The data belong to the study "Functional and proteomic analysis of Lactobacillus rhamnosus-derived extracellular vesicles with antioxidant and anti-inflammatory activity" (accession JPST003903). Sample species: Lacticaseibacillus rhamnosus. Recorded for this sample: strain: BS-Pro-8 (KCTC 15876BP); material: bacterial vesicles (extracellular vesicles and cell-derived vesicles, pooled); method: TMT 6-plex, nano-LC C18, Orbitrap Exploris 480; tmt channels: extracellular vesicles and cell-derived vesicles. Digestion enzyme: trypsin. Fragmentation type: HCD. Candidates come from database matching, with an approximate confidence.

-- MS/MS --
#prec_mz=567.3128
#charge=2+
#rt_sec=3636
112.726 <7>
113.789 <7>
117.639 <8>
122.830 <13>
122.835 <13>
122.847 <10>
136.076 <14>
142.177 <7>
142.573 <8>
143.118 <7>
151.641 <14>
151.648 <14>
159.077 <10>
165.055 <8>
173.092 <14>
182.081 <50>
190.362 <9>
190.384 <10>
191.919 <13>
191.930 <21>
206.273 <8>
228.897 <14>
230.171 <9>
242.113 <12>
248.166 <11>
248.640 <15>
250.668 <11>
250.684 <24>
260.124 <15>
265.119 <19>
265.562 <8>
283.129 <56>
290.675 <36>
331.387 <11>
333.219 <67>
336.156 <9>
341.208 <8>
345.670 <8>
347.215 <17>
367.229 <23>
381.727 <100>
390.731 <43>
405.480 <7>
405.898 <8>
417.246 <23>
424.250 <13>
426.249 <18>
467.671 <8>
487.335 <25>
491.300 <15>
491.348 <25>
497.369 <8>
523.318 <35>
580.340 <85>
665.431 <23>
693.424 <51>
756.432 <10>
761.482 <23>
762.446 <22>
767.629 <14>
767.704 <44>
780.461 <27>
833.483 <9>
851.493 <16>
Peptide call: [TMT6plex]-HGVGISATY 0.99
Molecular formula: C48[13C]4H81N12[15N]O15
Monoisotopic mass: 1132.6080 Da
Error: +2.7 ppm
Matched intensity: 58%
Cleavages seen: 8 of 8
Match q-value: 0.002
Annotation:
b6-H2O^2	381.727
b4	580.340
y2	283.129
b5	693.424
y1	182.081
b6^2	390.731
b4^2	290.675
b3	523.318
b6	780.461
a5	665.431
b7-H2O^2	417.246
b1	367.229
b6-H2O	762.446
y2-H2O	265.119
b7^2	426.249
b5^2	347.215
b7	851.493
int(SAT)	260.124
int(AT)	173.092
immonium Y	136.076
b2	424.250
int(SAT-H2O)	242.113
int(SA)	159.077
b7-H2O	833.483
whole tag	230.171
y3-H2O	336.156